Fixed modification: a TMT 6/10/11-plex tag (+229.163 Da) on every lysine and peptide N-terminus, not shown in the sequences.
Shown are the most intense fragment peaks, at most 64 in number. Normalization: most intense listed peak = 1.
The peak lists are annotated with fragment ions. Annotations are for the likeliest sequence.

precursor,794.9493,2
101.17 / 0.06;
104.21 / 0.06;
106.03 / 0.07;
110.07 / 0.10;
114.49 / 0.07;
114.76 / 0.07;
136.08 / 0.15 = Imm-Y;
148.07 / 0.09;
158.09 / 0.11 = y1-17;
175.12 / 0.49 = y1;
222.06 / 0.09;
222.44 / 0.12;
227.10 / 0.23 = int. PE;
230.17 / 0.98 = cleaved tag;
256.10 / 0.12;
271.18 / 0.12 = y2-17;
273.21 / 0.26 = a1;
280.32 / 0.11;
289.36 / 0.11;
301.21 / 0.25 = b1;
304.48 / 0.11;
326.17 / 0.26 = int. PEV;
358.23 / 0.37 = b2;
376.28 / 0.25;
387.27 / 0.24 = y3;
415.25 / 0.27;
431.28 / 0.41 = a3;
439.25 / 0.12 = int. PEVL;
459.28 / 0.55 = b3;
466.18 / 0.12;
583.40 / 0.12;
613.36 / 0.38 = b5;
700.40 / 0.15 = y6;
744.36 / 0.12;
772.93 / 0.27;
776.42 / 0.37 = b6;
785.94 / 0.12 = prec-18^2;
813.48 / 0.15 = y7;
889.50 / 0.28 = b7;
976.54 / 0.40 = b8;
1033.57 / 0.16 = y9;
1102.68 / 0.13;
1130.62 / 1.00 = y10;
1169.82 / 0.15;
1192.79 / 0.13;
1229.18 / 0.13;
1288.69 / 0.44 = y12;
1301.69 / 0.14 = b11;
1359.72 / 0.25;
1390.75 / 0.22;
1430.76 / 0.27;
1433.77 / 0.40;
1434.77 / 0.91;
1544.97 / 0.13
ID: AGTPGYLSPEVLR, probability 99%
Precursor mass error: +1.1 ppm | Share of listed intensity explained: 62% | Bonds covered: 11 of 12 | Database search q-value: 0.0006 | Neutral mass: 1587.884 Da | Order taken from the database: P9-E10

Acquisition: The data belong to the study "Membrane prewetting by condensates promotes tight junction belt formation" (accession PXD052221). Organism: Canis lupus familiaris. Time-resolved APEX2 proximity proteomics of ZO-1 in MDCK-II cells after a calcium switch, to follow how tight junction composition changes during belt assembly. Samples are compared with the calcium-depleted state (time zero) using TMT10plex labelling. Recorded for this sample: strain: MDCK-II. Proteins were proteolysed with trypsin. The measurements were made on Orbitrap Fusion Lumos.